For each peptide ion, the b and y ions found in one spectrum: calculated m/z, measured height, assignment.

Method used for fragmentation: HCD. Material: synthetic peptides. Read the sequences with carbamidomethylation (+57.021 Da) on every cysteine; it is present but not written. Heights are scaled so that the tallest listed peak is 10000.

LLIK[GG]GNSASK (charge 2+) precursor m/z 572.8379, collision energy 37
> 147.113 1600 y1+;
> 227.175 5601 b2+;
> 234.145 2100 y2+;
> 305.182 600 y3+;
> 340.259 300 b3+;
> 392.214 1200 y4+;
> 403.212 700 y7++;
> 459.754 2500 y8++;
> 506.257 1200 y5+;
> 516.296 500 y9++;
> 563.278 10000 y6+;
> 805.416 8101 y7+;
> 918.500 5898 y8+;
> 1031.584 1100 y9+

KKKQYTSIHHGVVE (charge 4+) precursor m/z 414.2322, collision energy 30
> 129.102 2600 b2++;
> 148.060 6602 y1+;
> 247.129 900 y2+;
> 257.197 300 b2+;
> 338.711 300 b5++;
> 372.217 200 b9+++;
> 389.235 500 b6++;
> 403.219 400 y4+;
> 417.903 1600 b10+++;
> 432.751 200 b7++;
> 436.911 10000 b11+++;
> 469.933 2400 b12+++;
> 489.293 200 b8++;
> 557.822 2900 b9++;
> 626.352 1100 b10++;
> 654.862 3601 b11++;
> 676.414 200 b5+;
> 704.396 3701 b12++;
> 864.494 200 b7+;
> 977.578 200 b8+;
> 1114.637 200 b9+

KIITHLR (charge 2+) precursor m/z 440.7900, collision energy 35
> 175.119 4791 y1+;
> 242.186 1876 b2+;
> 288.203 834 y2+;
> 320.200 417 y5++;
> 355.270 1459 b3+;
> 376.742 208 y6++;
> 425.262 1041 y3+;
> 526.310 4374 y4+;
> 639.394 10000 y5+;
> 752.478 4374 y6+

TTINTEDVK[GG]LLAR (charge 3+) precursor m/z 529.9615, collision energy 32
> 175.119 900 y1+;
> 203.103 4900 b2+;
> 246.156 4099 y2+;
> 357.735 1600 y5++;
> 359.240 5801 y3+;
> 407.269 1000 y6++;
> 430.230 400 b4+;
> 472.324 10000 y4+;
> 529.304 400 y8++;
> 579.828 2600 y9++;
> 636.849 3201 y10++;
> 693.391 1400 y11++;
> 714.462 6299 y5+;
> 775.347 600 b7+;
> 813.531 2200 y6+;
> 928.557 5498 y7+;
> 1057.600 3101 y8+;
> 1158.648 2700 y9+;
> 1272.691 1300 y10+

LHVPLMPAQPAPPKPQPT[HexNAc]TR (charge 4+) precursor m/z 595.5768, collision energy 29
> 251.150 700 b2+;
> 350.219 1801 b3+;
> 394.728 400 b7++;
> 408.891 600 y9+++;
> 464.921 1100 y11+++;
> 494.276 200 b9++;
> 515.780 100 y7++;
> 560.355 800 b5+;
> 564.306 400 y8++;
> 612.833 10000 y9++;
> 648.351 600 y10++;
> 677.346 400 y4+;
> 691.396 3999 b6+;
> 696.878 6699 y11++;
> 796.426 100 y13++;
> 844.952 300 y14++;
> 859.486 800 b8+;
> 902.458 900 y6+;
> 987.544 900 b9+;
> 1127.605 300 y8+;
> 1224.658 100 y9+

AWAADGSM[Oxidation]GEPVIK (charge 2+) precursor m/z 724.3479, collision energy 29
> 147.113 1300 y1+;
> 258.124 10000 b2+;
> 260.197 1300 y2+;
> 329.161 5298 b3+;
> 359.265 200 y3+;
> 395.212 100 y7++;
> 400.198 800 b4+;
> 438.728 100 y8++;
> 456.318 5698 y4+;
> 515.225 500 b5+;
> 524.753 400 y10++;
> 560.271 300 y11++;
> 572.246 100 b6+;
> 585.361 200 y5+;
> 595.790 600 y12++;
> 642.382 1600 y6+;
> 659.278 100 b7+;
> 688.829 300 y13++;
> 789.417 900 y7+;
> 806.314 100 b8+;
> 876.450 800 y8+;
> 933.471 2800 y9+;
> 992.378 300 b10+;
> 1048.498 3501 y10+;
> 1119.535 3501 y11+;
> 1190.572 4399 y12+

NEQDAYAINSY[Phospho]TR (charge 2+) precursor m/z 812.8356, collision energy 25
> 175.119 300 y1+;
> 244.093 2200 b2+;
> 276.167 400 y2+;
> 372.151 1801 b3+;
> 487.178 1700 b4+;
> 519.196 700 y3+;
> 558.215 2300 b5+;
> 606.228 1899 y4+;
> 691.293 1600 y11++;
> 720.271 7700 y5+;
> 721.279 2400 b6+;
> 755.814 100 y12++;
> 792.316 1400 b7+;
> 833.355 5601 y6+;
> 904.392 10000 y7+;
> 905.400 2600 b8+;
> 1067.456 7100 y8+;
> 1138.493 3000 y9+;
> 1253.520 4099 y10+;
> 1381.578 300 y11+

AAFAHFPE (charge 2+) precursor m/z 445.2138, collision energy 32
> 143.081 8799 b2+;
> 148.060 1300 y1+;
> 245.113 10000 y2+;
> 290.150 800 b3+;
> 374.177 2600 y6++;
> 392.182 5898 y3+;
> 498.246 2400 b5+;
> 529.241 2700 y4+;
> 600.278 4299 y5+;
> 645.314 1899 b6+;
> 747.346 2900 y6+;
> 818.383 1200 y7+

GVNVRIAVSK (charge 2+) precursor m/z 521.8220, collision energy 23
> 147.113 3701 y1+;
> 157.097 900 b2+;
> 234.145 8599 y2+;
> 271.140 700 b3+;
> 333.213 1801 y3+;
> 355.719 500 b7++;
> 404.250 800 y4+;
> 405.253 400 b8++;
> 443.777 2500 y8++;
> 448.769 700 b9++;
> 493.311 500 y9++;
> 517.334 700 y5+;
> 526.310 600 b5+;
> 639.394 600 b6+;
> 673.436 700 y6+;
> 710.431 2700 b7+;
> 772.504 300 y7+;
> 809.499 10000 b8+;
> 886.547 1600 y8+;
> 896.531 4900 b9+

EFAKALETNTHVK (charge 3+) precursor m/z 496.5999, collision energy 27
> 147.113 2400 y1+;
> 192.124 200 y3++;
> 242.648 500 y4++;
> 246.181 2300 y2+;
> 277.118 500 b2+;
> 299.669 900 y5++;
> 350.193 4700 y6++;
> 383.240 1801 y3+;
> 414.714 900 y7++;
> 471.256 500 y8++;
> 476.250 200 b4+;
> 484.288 4500 y4+;
> 506.775 1600 y9++;
> 547.287 200 b5+;
> 553.280 900 b10++;
> 570.822 2600 y10++;
> 598.331 7900 y5+;
> 606.341 7100 y11++;
> 621.809 400 b11++;
> 660.372 600 b6+;
> 671.344 800 b12++;
> 679.875 2100 y12++;
> 699.378 10000 y6+;
> 789.414 700 b7+;
> 828.421 3601 y7+;
> 941.505 800 y8+;
> 1012.542 1500 y9+

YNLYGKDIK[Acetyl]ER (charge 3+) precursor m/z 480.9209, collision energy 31
> 175.119 1500 y1+;
> 278.114 5801 b2+;
> 294.179 100 y4++;
> 304.162 1500 y2+;
> 391.198 1100 b3+;
> 415.740 2400 y6++;
> 444.251 7700 y7++;
> 474.267 4199 y3+;
> 525.783 9502 y8++;
> 582.325 4800 y9++;
> 587.351 3999 y4+;
> 639.346 3301 y10++;
> 702.378 10000 y5+;
> 830.473 1300 y6+;
> 854.404 100 b7+;
> 887.495 7500 y7+;
> 1050.558 2600 y8+

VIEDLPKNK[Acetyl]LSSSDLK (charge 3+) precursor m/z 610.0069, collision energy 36
> 147.113 3601 y1+;
> 213.160 4099 b2+;
> 260.197 6401 y2+;
> 375.224 300 y3+;
> 398.234 800 b7++;
> 457.229 800 b4+;
> 462.256 900 y4+;
> 549.288 1600 y5+;
> 581.327 1100 y10++;
> 629.854 10000 y11++;
> 636.320 4600 y6+;
> 686.396 1801 y12++;
> 743.909 1100 y13++;
> 749.404 2600 y7+;
> 808.430 3000 y14++;
> 864.973 900 y15++;
> 919.509 1600 y8+;
> 1033.552 4199 y9+;
> 1161.647 1300 y10+;
> 1258.700 3201 y11+

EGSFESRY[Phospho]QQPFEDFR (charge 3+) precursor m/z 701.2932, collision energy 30
> 175.119 400 y1+;
> 187.071 500 b2+;
> 274.103 400 b3+;
> 322.187 5298 y2+;
> 405.693 2700 y6++;
> 437.214 600 y3+;
> 518.692 300 b8++;
> 550.214 100 b5+;
> 566.257 1500 y4+;
> 582.721 300 b9++;
> 646.751 300 b10++;
> 713.325 2000 y5+;
> 733.317 300 y10++;
> 768.811 1100 b12++;
> 776.833 2700 y11++;
> 793.348 500 b7+;
> 810.378 10000 y6+;
> 833.333 900 b13++;
> 841.354 1400 y12++;
> 914.888 1100 y13++;
> 938.437 600 y7+;
> 958.404 1000 y14++;
> 986.915 600 y15++;
> 1036.377 200 b8+;
> 1164.436 400 b9+;
> 1292.494 300 b10+